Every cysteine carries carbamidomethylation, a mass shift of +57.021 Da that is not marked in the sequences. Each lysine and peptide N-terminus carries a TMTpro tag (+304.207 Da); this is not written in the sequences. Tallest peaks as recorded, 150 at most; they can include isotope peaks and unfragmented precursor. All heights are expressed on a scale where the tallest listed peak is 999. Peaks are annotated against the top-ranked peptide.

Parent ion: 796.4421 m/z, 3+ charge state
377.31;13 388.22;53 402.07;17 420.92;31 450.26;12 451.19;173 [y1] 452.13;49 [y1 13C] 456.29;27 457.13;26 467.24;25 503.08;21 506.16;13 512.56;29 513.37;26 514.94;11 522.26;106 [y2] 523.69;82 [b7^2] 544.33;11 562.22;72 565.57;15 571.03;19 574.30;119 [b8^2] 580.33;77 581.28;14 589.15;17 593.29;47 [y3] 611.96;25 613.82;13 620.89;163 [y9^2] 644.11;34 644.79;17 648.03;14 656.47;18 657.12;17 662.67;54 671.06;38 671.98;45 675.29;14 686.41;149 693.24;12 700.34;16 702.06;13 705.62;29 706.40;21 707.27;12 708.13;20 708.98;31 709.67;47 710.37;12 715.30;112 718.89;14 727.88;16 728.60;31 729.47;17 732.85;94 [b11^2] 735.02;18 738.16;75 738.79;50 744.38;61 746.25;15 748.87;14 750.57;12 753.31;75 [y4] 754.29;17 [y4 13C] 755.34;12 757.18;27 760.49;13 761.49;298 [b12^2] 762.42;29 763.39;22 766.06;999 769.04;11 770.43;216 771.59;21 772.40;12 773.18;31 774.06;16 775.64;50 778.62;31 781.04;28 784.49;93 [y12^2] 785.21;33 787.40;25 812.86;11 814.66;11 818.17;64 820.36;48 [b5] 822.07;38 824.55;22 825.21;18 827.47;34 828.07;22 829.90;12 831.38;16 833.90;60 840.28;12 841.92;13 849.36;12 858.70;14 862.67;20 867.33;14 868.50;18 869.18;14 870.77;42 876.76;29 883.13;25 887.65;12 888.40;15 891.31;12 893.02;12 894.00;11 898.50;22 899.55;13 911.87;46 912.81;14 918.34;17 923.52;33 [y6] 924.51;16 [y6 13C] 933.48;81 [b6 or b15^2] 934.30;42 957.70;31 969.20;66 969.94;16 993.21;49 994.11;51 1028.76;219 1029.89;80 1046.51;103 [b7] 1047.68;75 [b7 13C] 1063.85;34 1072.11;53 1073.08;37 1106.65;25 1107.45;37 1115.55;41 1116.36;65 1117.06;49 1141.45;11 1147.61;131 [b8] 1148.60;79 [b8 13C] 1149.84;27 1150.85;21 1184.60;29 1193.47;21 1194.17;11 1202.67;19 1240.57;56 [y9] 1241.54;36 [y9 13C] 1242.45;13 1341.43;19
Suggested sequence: EAN[Deamidated]SIIITPGYGLCAAK, probability 0.85
PTMs: deamidation on N3
Elemental formula: C94[13C]14H177N21[15N]4O32S
Theoretical neutral mass: 2386.3063 Da
Error: -0.8 ppm
Backbone bonds with an ion: 9 of 16
Taxon: Homo sapiens
Residues the ladder does not order: E1-I5, P9-Y11

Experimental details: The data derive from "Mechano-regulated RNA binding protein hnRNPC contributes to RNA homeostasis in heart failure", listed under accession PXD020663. Source organism: Homo sapiens. Digested with trypsin. Recorded with CID fragmentation (instrument: Orbitrap Fusion Lumos). Expect fragment mass errors of up to 0.5 m/z.